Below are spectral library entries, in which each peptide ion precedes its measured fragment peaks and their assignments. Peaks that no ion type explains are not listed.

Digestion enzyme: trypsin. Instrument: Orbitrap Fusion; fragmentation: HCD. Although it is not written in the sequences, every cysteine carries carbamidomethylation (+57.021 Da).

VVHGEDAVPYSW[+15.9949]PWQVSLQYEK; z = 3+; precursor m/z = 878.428
129.102;0.037 = y1-H2O
136.076;0.039 = imm Y
147.113;0.080 = y1
159.092;0.043 = imm W
233.128;0.141 = int(PY-CO)
258.145;0.057 = y2-H2O
261.124;0.081 = int(PY)
262.118;0.031 = int(SW[+15.9949]-CO)
272.103;0.043 = int(SW[+15.9949]-H2O)
276.156;0.054 = y2
284.140;0.167 = y4^2+
290.113;0.037 = int(SW[+15.9949])
315.146;0.038 = int(WQ)
329.182;0.029 = int(SLQ)
330.145;0.165 = int(PYS-H2O)
336.203;0.076 = b3
348.155;0.116 = int(PYS)
412.198;0.219 = int(PWQ)
439.218;0.146 = y3
452.729;0.051 = b9^2+
511.266;0.052 = int(PWQV)
522.268;0.049 = b5
567.276;0.074 = y4
637.298;0.092 = b6
639.332;0.207 = y10^2+
639.831;0.236 = y10^2+ isotope
680.359;0.075 = y5
690.322;0.031 = b7-H2O
708.331;0.388 = b7
731.362;0.046 = y11-H2O^2+
740.365;0.035 = y11^2+
740.869;0.039 = y11^2+ isotope
767.394;0.262 = y6
779.407;0.102 = a8
789.383;0.061 = b8-H2O
807.399;1.000 = b8
866.462;0.224 = y7
913.943;0.036 = y14^2+
977.496;0.101 = y8-NH3
994.518;0.209 = y8
1067.512;0.106 = b10
1136.538;0.162 = b11-H2O
1154.546;0.073 = b11
1180.597;0.110 = y9
1260.621;0.038 = y10-NH3
1277.650;0.492 = y10
1338.609;0.055 = b12-H2O
1339.617;0.056 = b12-H2O isotope
1356.618;0.093 = b12
Assignment confidence: fairly confident, 90%

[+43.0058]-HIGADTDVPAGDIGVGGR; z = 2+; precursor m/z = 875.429
153.077;0.164 = a1
175.119;0.137 = y1
181.072;0.425 = b1
226.118;0.128 = int(PAG)
294.156;0.130 = b2
351.177;0.065 = b3
445.252;0.116 = y5
537.239;0.072 = b5
558.335;0.326 = y6
753.317;0.125 = b7
866.913;0.135 = prec-NH3^2+
898.473;1.000 = y10
997.541;0.196 = y11
1112.572;0.155 = y12
1213.621;0.107 = y13
1214.620;0.115 = y13 isotope
1328.652;0.127 = y14
1399.678;0.070 = y15
1456.695;0.396 = y16
1569.778;0.141 = y17
Assignment confidence: fairly confident, 90%

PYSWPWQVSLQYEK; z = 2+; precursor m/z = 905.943
129.102;0.156 = y1-H2O
136.076;0.231 = imm Y
147.113;0.152 = y1
159.091;0.179 = imm W
233.128;0.681 = a2
246.123;0.063 = int(SW-CO)
256.144;0.069 = int(WP-CO)
258.145;0.071 = y2-H2O
261.123;0.634 = b2
274.118;0.080 = int(SW)
276.155;0.094 = y2
284.139;0.095 = int(WP)
330.145;0.262 = b3-H2O
348.155;0.855 = b3
412.195;0.236 = int(PWQ)
439.217;0.161 = y3
506.240;0.306 = a4
511.266;0.127 = int(PWQV)
516.223;0.119 = b4-H2O
534.233;0.127 = b4
567.278;0.112 = y4
598.296;0.074 = int(PWQVS)
639.331;0.127 = y10^2+
680.358;0.068 = y5
767.397;0.339 = y6
866.461;0.231 = y7
994.520;0.136 = y8
1180.601;0.192 = y9
1277.650;1.000 = y10
1550.759;0.104 = y12
1551.758;0.116 = y12 isotope
Assignment confidence: confident, 99%